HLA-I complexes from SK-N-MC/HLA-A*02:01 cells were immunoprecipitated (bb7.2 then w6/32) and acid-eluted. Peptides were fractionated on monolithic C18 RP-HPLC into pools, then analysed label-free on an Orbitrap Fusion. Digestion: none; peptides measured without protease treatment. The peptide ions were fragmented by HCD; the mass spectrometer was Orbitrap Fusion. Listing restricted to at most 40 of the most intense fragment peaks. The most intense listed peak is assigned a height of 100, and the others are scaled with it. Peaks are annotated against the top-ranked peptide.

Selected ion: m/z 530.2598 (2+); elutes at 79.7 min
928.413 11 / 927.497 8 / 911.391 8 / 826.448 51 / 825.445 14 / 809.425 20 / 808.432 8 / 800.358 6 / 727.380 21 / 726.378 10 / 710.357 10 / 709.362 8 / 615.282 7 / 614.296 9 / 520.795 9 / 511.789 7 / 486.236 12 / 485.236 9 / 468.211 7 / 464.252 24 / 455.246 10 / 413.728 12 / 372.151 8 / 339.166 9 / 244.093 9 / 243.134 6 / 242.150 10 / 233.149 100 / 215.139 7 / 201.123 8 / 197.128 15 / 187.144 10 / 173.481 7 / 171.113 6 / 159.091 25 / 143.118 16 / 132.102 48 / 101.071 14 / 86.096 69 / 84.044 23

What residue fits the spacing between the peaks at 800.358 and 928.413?
That is a gap of 128.055, so it matches glutamine (Q) (residue mass 128.059).

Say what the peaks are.
y1 +L 132.102, b2 +GL 171.113, b4 +WE 486.236, b5 +E 615.282, b7 +NA 800.358, b8 +Q 928.413, y2-H2O 242.150, y2-NH3 243.134, b8-NH3 911.391, a2 143.118, E-H2O immonium 84.044, L/I immonium 86.096, Q immonium 101.071, W immonium 159.091

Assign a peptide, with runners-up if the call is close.
GLWEENAQL (very high, 98%)

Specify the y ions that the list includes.
y1.

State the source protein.
Protein FAM184B (FAM184B, Q9ULE4), residues 806 to 814.

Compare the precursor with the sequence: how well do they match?
The mass error is +1.7 ppm, as the calculated m/z is 530.2589.

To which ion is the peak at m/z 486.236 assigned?
m/z 486.236: b4, the first 4 residues (GLWE), charge 1+.